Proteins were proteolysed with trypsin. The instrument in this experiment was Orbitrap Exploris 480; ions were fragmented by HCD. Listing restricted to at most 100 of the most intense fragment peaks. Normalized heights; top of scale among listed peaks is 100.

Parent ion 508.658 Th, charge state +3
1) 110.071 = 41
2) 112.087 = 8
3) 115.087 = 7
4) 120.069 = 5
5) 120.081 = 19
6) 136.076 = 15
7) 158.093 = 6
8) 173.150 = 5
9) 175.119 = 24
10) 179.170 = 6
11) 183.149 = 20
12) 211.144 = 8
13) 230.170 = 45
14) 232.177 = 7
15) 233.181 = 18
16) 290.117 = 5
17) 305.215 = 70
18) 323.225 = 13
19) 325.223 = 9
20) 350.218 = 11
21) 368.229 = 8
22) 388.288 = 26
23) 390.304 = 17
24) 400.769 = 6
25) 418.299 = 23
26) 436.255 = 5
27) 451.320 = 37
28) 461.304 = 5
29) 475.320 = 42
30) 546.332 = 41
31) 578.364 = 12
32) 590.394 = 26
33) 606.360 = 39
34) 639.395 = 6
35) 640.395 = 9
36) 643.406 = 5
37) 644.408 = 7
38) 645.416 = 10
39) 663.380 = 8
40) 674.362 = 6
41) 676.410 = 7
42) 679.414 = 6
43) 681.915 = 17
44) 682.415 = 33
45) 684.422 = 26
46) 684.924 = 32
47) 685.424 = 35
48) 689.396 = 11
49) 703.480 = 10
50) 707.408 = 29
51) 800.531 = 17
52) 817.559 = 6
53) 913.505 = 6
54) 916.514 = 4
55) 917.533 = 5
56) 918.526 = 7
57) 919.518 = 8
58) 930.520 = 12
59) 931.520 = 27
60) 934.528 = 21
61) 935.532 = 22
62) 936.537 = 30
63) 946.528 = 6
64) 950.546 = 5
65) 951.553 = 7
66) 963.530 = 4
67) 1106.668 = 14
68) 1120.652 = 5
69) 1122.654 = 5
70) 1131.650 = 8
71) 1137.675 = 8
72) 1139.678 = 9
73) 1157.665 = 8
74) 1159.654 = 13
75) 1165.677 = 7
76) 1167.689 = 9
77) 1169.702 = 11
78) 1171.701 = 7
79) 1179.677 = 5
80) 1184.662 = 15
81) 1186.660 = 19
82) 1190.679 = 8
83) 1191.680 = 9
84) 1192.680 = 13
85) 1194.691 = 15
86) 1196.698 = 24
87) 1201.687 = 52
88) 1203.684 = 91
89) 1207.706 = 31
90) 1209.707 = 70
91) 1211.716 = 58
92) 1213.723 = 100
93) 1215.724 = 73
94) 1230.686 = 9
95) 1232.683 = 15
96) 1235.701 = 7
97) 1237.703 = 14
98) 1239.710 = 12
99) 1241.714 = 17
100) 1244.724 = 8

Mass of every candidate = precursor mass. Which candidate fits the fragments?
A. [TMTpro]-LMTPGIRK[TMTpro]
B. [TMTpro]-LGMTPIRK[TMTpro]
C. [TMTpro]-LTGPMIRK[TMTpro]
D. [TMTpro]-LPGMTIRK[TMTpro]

B - [TMTpro]-LGMTPIRK[TMTpro].

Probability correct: 99%
Peak labels: 451.320 y1, 817.559 y4, 1106.668 y7, 418.299 b1, 475.320 b2, 606.360 b3, 707.408 b4, 590.394 y2-NH3, 703.480 y3-NH3, 800.531 y4-NH3, 400.769 y4-NH3++, 689.396 b4-H2O, 390.304 a1, 578.364 a3, 679.414 a4, 112.087 imm R-NH3, 305.215 intact tag